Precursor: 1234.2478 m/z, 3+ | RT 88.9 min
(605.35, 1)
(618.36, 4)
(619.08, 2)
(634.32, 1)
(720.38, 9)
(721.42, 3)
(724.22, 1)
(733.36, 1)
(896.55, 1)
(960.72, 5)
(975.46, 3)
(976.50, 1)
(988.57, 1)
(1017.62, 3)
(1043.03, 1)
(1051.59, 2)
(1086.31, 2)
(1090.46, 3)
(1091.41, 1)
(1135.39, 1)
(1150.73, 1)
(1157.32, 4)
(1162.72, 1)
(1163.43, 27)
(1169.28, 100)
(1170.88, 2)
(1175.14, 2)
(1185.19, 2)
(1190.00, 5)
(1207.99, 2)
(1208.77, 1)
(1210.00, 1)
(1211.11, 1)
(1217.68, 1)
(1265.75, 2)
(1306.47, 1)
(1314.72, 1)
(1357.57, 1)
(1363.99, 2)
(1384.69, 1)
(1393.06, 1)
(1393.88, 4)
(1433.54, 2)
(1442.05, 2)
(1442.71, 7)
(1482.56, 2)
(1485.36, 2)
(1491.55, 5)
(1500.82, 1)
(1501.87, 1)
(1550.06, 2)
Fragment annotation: 975.46 [y6]; 1090.46 [y7 +D]; 1491.55 [y22(2+)]; 720.38 [b4]; 618.36 [b7(2+) +GTK(tmt)]; 960.72 [b14(2+)]; 1442.05 [y22-H3PO4(2+)]; 721.42 [b4 M+1]; 976.50 [y6 M+1]; 1091.41 [y7 M+1]
Best match: (tmt)-YLVDGTK(tmt)PNAGSEEIS(ph)S(ph)EDDELVEEK(tmt)
Conf.: tentative
Not ruled out: (tmt)-YLVDGTK(tmt)PNAGS(ph)EEISS(ph)EDDELVEEK(tmt) - speculative; (tmt)-YLVDGTK(tmt)PNAGS(ph)EEIS(ph)SEDDELVEEK(tmt) - speculative
These differ only in where the modification sits.
Protein match: Protein AATF (AATF, Q9NY61) | Residues: 305-330 | Organism: Homo sapiens | Measured neutral mass: 3699.722 Da

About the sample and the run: The sample was sourced from Homo sapiens. Conditions of this sample: strain: HEK293T; material: cells; extract: phosphopeptide enrichment (Fe-NTA); fraction: 4. Cleaved with trypsin. The peptide ions were fragmented by CID; the mass spectrometer was Orbitrap Fusion Lumos. The fragment scans are low resolution (about ±0.5 m/z).